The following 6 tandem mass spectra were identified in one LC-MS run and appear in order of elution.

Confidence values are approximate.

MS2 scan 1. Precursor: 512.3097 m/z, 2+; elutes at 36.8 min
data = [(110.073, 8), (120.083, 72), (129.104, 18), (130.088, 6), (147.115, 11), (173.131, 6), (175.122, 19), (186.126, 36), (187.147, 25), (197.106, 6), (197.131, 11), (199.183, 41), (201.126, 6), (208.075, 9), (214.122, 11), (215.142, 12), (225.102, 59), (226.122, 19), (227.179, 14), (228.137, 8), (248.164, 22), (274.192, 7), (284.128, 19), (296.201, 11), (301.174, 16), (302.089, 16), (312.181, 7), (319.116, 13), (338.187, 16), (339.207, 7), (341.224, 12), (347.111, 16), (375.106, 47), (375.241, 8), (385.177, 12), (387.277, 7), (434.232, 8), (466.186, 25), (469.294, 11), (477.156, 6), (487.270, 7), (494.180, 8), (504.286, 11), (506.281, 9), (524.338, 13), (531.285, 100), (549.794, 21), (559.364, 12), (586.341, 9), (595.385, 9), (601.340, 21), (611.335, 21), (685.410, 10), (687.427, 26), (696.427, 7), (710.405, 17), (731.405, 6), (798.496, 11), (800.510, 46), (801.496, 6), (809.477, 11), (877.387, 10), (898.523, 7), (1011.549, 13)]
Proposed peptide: ITVVGIEHR
Conf.: fairly confident
Alternatives: n/a
What each peak is: 175.122 y1; 312.181 y2; 611.335 y5; 710.405 y6; 809.477 y7; 215.142 b2; 197.131 b2-H2O; 296.201 b3-H2O; 187.147 a2; 110.073 immonium H

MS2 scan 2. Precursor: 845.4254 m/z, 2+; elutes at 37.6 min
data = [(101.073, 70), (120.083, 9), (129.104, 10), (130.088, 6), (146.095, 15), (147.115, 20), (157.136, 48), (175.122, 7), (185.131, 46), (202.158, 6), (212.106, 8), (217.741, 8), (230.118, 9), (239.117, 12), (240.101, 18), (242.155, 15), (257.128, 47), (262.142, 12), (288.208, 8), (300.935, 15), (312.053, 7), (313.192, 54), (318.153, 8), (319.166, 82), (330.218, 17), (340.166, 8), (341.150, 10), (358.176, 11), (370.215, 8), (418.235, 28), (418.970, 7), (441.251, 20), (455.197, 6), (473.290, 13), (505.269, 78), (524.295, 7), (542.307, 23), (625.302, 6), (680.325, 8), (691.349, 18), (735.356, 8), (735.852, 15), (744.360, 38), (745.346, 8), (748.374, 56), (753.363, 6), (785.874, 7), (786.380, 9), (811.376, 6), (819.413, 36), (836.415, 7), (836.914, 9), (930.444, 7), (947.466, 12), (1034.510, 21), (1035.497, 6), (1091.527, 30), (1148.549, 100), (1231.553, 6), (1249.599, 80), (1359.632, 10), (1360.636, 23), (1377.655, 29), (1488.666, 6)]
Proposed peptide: ALQQTGGSQAGWSVGDK
Conf.: confident
Alternatives: n/a
Organism: Brochothrix thermosphacta
What each peak is: 147.115 y1; 262.142 y2; 319.166 y3; 418.235 y4; 505.269 y5; 691.349 y6; 748.374 y7; 819.413 y8; 947.466 y9; 1034.510 y10; 1091.527 y11; 1148.549 y12; 1249.599 y13; 625.302 y13^2+; 1377.655 y14; 753.363 y15^2+; 185.131 b2; 313.192 b3; 441.251 b4; 129.104 y1-H2O; 130.088 y1-NH3; 930.444 y9-NH3; 1360.636 y14-NH3; 680.325 y14-H2O^2+; 744.360 y15-H2O^2+; 524.295 b5-H2O; 157.136 a2; 836.415 p-H2O^2+; 836.914 p-NH3^2+; 212.106 QT-H2O internal; 230.118 QT internal; 242.155 LQ internal; 257.128 QQ internal; 340.166 QQT-H2O internal; 358.176 QQT internal; 370.215 LQQ internal; 101.073 immonium Q

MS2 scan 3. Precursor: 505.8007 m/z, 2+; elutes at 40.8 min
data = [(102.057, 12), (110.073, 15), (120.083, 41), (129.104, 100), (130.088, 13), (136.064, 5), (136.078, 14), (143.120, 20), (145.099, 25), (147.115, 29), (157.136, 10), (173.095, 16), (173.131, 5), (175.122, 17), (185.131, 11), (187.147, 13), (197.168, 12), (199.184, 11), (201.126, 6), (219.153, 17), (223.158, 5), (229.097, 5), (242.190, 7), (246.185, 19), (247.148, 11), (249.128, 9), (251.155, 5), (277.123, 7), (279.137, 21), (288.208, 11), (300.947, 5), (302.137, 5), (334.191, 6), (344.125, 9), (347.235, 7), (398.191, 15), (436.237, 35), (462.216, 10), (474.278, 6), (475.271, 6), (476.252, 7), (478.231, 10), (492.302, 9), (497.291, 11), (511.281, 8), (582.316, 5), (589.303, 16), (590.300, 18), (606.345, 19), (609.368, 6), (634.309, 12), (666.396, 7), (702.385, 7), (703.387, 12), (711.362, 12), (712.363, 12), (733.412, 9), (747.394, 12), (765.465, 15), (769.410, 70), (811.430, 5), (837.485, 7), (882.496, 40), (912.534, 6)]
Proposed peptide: KLYNGFLR
Conf.: confident
Alternatives: n/a
What each peak is: 175.122 y1; 288.208 y2; 492.302 y4; 606.345 y5; 769.410 y6; 882.496 y7; 242.190 b2; 475.271 y4-NH3; 497.291 p-NH3^2+; 120.083 immonium F; 136.078 immonium Y
Probably mixed in: IM[Oxidation]HIAEVLNNDVK (3+, m/z 504.61): 147.115 y1; 246.185 y2; 398.191 b3; 511.281 b4; 582.316 b5; 589.303 y5; 702.385 y6; 711.362 b6

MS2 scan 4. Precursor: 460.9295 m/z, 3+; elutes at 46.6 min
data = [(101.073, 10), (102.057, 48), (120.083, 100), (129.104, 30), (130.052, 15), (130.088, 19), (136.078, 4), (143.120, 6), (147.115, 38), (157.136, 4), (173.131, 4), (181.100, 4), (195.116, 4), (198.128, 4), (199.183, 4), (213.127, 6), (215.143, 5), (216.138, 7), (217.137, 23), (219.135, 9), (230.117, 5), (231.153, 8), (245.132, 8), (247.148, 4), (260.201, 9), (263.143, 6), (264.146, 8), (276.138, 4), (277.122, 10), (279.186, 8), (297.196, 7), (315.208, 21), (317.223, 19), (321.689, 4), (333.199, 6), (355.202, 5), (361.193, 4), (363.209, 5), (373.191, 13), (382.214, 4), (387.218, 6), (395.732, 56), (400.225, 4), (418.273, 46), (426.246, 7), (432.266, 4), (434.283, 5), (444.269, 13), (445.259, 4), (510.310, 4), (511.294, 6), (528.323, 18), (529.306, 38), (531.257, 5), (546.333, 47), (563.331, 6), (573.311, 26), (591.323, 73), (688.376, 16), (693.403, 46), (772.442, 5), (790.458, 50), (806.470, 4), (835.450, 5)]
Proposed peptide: KSVFEPFQTGIK
Conf.: confident
Alternatives: n/a
Organism: Brochothrix thermosphacta
What each peak is: 147.115 y1; 260.201 y2; 317.223 y3; 418.273 y4; 546.333 y5; 693.403 y6; 790.458 y7; 395.732 y7^2+; 216.138 b2; 315.208 b3; 591.323 b5; 688.376 b6; 835.450 b7; 129.104 y1-H2O; 130.088 y1-NH3; 528.323 y5-H2O; 529.306 y5-NH3; 772.442 y7-H2O; 387.218 y7-NH3^2+; 198.128 b2-H2O; 297.196 b3-H2O; 444.269 b4-H2O; 573.311 b5-H2O; 563.331 a5; 217.137 PF-CO internal; 230.117 QT internal; 245.132 PF internal; 247.148 VF internal; 276.138 FQ internal; 277.122 FE internal; 373.191 PFQ internal; 400.225 QTGI internal; 101.073 immonium Q; 102.057 immonium E; 120.083 immonium F

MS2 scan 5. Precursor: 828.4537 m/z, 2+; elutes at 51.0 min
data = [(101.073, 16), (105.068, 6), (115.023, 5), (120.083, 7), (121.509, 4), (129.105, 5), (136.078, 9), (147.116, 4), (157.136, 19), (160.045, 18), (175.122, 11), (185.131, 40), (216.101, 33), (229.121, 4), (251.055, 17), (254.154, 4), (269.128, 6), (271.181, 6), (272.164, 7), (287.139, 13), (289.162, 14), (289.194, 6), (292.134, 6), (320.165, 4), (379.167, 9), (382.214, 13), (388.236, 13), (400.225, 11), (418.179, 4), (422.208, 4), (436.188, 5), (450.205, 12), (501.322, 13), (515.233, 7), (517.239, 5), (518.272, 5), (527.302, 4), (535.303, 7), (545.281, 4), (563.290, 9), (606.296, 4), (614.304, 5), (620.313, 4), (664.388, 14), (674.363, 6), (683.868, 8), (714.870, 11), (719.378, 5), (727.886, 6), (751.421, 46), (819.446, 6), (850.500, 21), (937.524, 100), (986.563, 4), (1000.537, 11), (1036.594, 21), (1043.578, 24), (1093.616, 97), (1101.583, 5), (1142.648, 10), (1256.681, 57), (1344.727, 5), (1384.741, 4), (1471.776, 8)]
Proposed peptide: IASQYGVSVSYLVNR
Conf.: confident
Alternatives: n/a
What each peak is: 175.122 y1; 388.236 y3; 501.322 y4; 664.388 y5; 751.421 y6; 937.524 y8; 1036.594 y9; 1093.616 y10; 1256.681 y11; 1384.741 y12; 1471.776 y13; 185.131 b2; 272.164 b3; 400.225 b4; 563.290 b5; 620.313 b6; 719.378 b7; 683.868 y12-H2O^2+; 254.154 b3-H2O; 382.214 b4-H2O; 545.281 b5-H2O; 157.136 a2; 819.446 p-H2O^2+; 216.101 SQ internal; 269.128 ASQ-H2O internal; 287.139 ASQ internal; 292.134 QY internal; 320.165 YGV internal; 379.167 SQY internal; 436.188 SQYG internal; 450.205 ASQY internal; 101.073 immonium Q; 136.078 immonium Y

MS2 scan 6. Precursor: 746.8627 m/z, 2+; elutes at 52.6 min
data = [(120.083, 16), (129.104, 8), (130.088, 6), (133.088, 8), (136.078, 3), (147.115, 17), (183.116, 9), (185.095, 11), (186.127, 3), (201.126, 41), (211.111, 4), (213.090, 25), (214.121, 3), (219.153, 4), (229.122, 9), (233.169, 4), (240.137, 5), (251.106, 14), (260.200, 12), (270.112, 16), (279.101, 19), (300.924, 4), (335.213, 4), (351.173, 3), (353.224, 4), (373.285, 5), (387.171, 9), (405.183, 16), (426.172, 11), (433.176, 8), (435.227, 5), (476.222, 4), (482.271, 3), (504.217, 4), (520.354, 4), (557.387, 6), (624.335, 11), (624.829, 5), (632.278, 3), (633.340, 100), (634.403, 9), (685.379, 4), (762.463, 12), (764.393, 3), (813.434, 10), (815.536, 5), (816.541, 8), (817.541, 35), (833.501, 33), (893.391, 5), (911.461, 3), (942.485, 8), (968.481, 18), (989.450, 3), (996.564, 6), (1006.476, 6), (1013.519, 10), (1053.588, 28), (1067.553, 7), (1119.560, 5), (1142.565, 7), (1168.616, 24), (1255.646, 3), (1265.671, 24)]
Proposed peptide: DYFVGFETVSSNK
Conf.: confident
Alternatives: n/a
What each peak is: 147.115 y1; 435.227 y4; 764.393 y7; 911.461 y8; 968.481 y9; 1067.553 y10; 279.101 b2; 426.172 b3; 129.104 y1-H2O; 130.088 y1-NH3; 251.106 a2; 120.083 immonium F; 136.078 immonium Y

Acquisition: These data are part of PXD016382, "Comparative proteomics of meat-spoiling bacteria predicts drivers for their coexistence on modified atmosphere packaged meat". Sample conditions: material: bacterial cells; medium: meat simulation medium; time: exponential growth phase. Proteins were proteolysed with trypsin. Run on Q Exactive HF-X, fragmented with HCD.